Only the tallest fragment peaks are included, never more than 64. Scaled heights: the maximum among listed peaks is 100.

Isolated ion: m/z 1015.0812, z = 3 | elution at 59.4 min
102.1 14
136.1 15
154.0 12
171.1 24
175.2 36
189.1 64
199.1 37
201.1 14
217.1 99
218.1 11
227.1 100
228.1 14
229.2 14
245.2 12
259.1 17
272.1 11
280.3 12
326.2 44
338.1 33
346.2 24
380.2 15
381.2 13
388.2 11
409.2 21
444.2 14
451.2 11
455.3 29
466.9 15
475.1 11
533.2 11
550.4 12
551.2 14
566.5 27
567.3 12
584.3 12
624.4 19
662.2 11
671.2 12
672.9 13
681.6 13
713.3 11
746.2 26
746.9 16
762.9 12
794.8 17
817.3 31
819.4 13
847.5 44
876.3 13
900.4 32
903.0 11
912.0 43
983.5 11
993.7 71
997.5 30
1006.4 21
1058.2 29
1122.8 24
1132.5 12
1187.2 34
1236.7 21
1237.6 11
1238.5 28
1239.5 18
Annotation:
b2: 217.1
y16(2+): 993.7
a2: 189.1
y14(2+): 847.5
y15(2+): 912.0
b2-H2O: 199.1
y1: 175.2
y19(2+): 1187.2
y22(3+): 900.4
y6: 817.3
y17(2+): 1058.2
y12(2+): 746.2
y18(2+): 1122.8
b3: 346.2
y6(2+): 409.2
y20(2+): 1236.7
y10(2+): 624.4
y13-H2O(2+): 794.8
imm(Y): 136.1
y7(2+): 466.9
y4(2+): 280.3
y9: 1132.5
y15-H2O(2+): 903.0
Candidate peptides:
- SEEPEVEEEYESDEDDTVDEERVER - 0.99
Mods: none
Monoisotopic mass: 3042.2222 Da
Mass error: -0.1 ppm
Bond coverage: 16 of 24
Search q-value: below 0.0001
Measured neutral mass: 3042.222 Da
Order taken from the database: S1-E2, P4-E5, S12-D13, E14-D15, T17-V18, R22-E24

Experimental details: The sample was prepared from Salmonella phage SPN3US. Conditions of this sample: material: cells; medium: M9CA medium with glucose. Protein digestion was performed with trypsin. Analysis was carried out on Orbitrap Fusion Lumos. Expect fragment mass errors of up to 0.5 m/z.